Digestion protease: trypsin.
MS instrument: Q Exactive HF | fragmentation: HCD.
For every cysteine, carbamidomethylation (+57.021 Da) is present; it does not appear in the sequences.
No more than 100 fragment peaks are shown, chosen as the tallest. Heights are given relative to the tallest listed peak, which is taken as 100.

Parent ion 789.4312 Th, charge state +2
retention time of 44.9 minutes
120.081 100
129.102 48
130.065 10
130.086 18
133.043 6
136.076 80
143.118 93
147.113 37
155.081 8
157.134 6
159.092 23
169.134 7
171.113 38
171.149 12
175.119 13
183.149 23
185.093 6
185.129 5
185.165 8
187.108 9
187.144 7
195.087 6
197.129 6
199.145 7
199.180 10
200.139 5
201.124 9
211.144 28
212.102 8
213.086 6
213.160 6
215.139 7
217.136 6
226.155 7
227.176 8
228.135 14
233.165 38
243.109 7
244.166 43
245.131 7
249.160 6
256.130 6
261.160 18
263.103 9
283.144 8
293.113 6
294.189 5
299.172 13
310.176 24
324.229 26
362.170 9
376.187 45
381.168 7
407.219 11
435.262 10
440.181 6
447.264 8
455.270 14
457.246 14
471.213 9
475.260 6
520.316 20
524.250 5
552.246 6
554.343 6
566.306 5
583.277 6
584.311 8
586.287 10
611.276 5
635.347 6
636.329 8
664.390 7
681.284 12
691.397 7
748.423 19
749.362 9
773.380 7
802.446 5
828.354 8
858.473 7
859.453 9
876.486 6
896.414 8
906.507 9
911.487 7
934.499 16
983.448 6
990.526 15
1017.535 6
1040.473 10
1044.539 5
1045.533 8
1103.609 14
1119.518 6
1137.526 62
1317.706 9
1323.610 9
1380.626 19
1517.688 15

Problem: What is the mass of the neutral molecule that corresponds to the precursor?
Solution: 1576.848 Da, from (m/z − 1.00728) × 2.

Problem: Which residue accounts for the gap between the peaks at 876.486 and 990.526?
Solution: With a residue mass of 114.043, asparagine (N) matches the gap of 114.040.

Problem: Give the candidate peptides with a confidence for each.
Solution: IFDVLNQLDLYPK (99%)

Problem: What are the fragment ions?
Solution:
mz,ion
147.11,y1
244.17,y2
520.32,y4
748.42,y6
876.49,y7
990.53,y8
1103.61,y9
1317.71,y11
261.16,b2
376.19,b3
475.26,b4
129.10,y1-H2O
130.09,y1-NH3
226.16,y2-H2O
858.47,y7-H2O
859.45,y7-NH3
457.25,b4-H2O
233.17,a2
362.17,internal FDV
120.08,imm(F)
136.08,imm(Y)